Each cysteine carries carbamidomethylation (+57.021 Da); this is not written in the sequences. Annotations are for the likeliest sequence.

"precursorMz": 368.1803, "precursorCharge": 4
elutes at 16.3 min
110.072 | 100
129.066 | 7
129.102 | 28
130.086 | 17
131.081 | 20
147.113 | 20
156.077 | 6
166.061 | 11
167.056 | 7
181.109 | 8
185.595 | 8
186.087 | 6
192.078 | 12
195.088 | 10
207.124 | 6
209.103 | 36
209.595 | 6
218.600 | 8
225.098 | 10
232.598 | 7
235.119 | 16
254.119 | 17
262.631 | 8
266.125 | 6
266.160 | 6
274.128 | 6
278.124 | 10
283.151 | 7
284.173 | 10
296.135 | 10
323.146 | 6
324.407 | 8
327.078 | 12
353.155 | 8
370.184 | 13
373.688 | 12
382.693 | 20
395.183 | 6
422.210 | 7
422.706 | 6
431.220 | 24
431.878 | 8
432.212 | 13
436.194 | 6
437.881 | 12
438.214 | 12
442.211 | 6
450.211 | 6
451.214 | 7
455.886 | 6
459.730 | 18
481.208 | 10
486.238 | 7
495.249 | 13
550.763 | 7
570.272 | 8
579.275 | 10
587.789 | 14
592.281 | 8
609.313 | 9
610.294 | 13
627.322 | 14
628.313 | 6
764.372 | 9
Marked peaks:
y1+ 147.113
y2+ 284.173
y5+ 627.322
y6++ 382.693
y7++ 431.220
y8++ 459.730
y9++ 495.249
y11++ 587.789
y12+++ 437.881
b3+ 296.135
b4+ 353.155
y1-H2O+ 129.102
y1-NH3+ 130.086
y2-H2O+ 266.160
y5-H2O+ 609.313
y5-NH3+ 610.294
y6-H2O++ 373.688
y7-H2O++ 422.210
y7-NH3++ 422.706
y8-NH3++ 451.214
y10-NH3++ 550.763
y11-NH3++ 579.275
b3-H2O+ 278.124
b5-NH3++ 232.598
a2+ 131.081
internal-AG 129.066
internal-AH-CO 181.109
internal-GQ 186.087
internal-HG 195.088
internal-PH-CO 207.124
internal-AH 209.103
internal-SH 225.098
internal-PH 235.119
internal-HQ 266.125
internal-HGQ 323.146
imm(H) 110.072
y12+++ iso1 438.214
First choice: SAHGQAGPHQQSHK (99%)
Molecular formula: C60H92N24O20
Theoretical neutral mass: 1468.6920 Da
Backbone bonds with an ion: 10 of 13
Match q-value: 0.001
Source protein: Filaggrin (FLG, P20930)
Neutral mass: 1468.692 Da

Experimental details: The analysed material came from Homo sapiens. Conditions of this sample: material: healthy skin; clinical group: healthy volunteer. Digestion protease: trypsin. Acquired on Q Exactive with HCD.